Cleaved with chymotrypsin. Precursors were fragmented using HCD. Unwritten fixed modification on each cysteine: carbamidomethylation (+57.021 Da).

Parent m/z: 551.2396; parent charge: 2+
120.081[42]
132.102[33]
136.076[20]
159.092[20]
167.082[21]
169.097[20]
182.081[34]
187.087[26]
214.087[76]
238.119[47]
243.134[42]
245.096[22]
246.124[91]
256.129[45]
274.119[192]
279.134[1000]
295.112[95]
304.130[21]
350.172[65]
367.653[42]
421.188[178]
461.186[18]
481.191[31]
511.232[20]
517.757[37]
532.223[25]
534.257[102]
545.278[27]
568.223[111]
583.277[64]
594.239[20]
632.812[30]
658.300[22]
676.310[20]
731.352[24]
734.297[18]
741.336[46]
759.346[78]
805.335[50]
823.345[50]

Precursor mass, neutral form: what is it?
M = (m/z − 1.00728) × 2 = 1100.465 Da.

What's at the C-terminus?
The residue is tyrosine (Y).

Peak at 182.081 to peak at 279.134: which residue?
Difference 97.053, in line with proline (P) (residue mass 97.053).

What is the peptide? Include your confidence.
SWFM[Oxidation]PSAPY
Match confidence: 99%
Alternatives: none in contention

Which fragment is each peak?
182.081	y1
279.134	y2
350.172	y3
534.257	y5
274.119	b2
421.188	b3
568.223	b4
823.345	b7
734.297	b6-H2O
759.346	b7-CH4SO
805.335	b7-H2O
246.124	a2
169.097	int(AP)
238.119	int(PSA-H2O)
245.096	int(M[Oxidation]P)
256.129	int(PSA)
295.112	int(FM[Oxidation])
481.191	int(WFM[Oxidation])
120.081	imm F
136.076	imm Y
159.092	imm W

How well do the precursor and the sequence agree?
m/z calculated: 551.2391. Resulting error: +0.8 ppm.

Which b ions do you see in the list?
b2, b3, b4 and b7.